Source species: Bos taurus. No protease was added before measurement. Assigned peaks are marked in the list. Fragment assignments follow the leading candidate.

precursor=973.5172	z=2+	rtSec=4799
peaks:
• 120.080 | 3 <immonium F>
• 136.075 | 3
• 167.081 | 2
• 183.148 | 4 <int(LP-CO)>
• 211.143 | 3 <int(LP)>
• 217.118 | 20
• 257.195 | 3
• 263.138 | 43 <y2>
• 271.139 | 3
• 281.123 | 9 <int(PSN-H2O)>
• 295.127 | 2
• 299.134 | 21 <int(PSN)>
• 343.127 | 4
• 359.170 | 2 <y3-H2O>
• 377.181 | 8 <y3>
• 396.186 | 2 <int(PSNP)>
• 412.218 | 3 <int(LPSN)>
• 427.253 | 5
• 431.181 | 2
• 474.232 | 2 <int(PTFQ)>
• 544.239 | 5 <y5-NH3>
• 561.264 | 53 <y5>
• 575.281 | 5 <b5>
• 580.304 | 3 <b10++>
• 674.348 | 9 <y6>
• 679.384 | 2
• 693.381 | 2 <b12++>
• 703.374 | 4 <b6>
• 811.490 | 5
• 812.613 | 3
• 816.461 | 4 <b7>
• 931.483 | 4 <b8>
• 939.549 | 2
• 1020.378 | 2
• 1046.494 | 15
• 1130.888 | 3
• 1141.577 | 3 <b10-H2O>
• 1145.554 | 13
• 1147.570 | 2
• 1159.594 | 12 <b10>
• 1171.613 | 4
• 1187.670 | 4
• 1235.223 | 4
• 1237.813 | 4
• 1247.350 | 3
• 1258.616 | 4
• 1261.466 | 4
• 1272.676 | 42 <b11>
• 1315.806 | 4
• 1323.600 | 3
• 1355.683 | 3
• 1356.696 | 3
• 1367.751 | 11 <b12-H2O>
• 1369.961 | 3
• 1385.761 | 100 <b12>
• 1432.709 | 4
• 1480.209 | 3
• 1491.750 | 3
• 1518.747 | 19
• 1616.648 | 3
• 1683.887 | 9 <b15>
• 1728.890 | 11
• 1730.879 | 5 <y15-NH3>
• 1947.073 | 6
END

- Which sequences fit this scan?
  TPTFQKLDDLLLPSNPF [99%]
Probable co-eluting peptide: RDDFLGQVDVPLYPLPT (2+), giving y2 217.12, y4 427.25, b10 1145.55, b12 1355.68, b13 1518.75, b15 1728.89